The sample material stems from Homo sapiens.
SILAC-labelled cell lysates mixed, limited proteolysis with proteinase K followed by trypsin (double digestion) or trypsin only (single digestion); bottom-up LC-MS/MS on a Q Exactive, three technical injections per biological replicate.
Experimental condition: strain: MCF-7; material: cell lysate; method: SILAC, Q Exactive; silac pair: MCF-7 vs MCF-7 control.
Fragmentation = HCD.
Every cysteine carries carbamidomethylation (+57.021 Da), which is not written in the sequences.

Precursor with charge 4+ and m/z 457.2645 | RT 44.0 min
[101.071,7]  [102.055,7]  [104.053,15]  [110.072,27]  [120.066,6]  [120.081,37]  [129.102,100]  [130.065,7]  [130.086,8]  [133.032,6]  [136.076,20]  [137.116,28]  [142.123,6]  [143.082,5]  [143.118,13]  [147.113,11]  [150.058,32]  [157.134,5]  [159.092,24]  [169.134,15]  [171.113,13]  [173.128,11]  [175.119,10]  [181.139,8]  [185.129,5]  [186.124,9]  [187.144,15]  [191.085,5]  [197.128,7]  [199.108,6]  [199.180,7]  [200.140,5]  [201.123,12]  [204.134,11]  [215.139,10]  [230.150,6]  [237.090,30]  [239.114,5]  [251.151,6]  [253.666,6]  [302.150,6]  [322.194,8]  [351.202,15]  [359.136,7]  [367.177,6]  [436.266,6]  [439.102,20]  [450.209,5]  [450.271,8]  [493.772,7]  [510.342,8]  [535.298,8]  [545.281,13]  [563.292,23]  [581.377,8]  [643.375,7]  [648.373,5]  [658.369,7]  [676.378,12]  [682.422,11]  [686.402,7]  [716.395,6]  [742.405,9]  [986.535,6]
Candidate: LTKPTWLDGKHVVFGK
How sure: very high, 99%
Could also be: none found
PTMs: none | Molecular formula: C87H136N22O21 | Calculated monoisotopic mass: 1825.0250 Da | Precursor error: +2.1 ppm | Share of listed intensity explained: 40% | Backbone bonds with an ion: 9 of 15 | Protein's organism: Homo sapiens
Peak annotations: imm H 110.072; imm F 120.081; y(1)-H2O+ 129.102; y(1)-NH3+ 130.086; y(1)+ 147.113; imm W 159.092; y(2)-H2O+ 186.124; a(2)+ 187.144; b(2)-H2O+ 197.128; y(2)+ 204.134; b(2)+ 215.139; y(3)+ 351.202; y(8)++ 436.266; y(4)+ 450.271; y(9)++ 493.772; y(6)+ 686.402; y(13)++ 742.405; y(9)+ 986.535